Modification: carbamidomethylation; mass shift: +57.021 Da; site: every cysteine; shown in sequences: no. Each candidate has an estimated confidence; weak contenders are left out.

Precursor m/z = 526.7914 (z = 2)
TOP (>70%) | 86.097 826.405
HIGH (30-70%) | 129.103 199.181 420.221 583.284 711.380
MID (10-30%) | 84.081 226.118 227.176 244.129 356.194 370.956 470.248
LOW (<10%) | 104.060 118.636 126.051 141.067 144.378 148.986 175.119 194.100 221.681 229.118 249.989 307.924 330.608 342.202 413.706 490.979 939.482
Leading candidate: LLDKYGTSR (secure)
Modifications: none; Calculated mass: 1051.5662 Da; Bonds covered: 6 of 8; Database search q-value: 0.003; Specificity: one end was not made by the enzyme
Peak labels: 84.081 = immonium K-NH3, 86.097 = immonium L/I, 175.119 = y1, 199.181 = a2, 227.176 = b2, 229.118 = LD internal, 244.129 = DK internal, 342.202 = b3, 356.194 = y6 2+, 413.706 = y7 2+, 420.221 = y4, 470.248 = y8 2+, 583.284 = y5, 711.380 = y6, 826.405 = y7, 939.482 = y8

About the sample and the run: Species listed for the study: Leishmania tarentolae and Trypanosoma cruzi cruzi. Enzyme: trypsin. Note that the instrument was Q Exactive.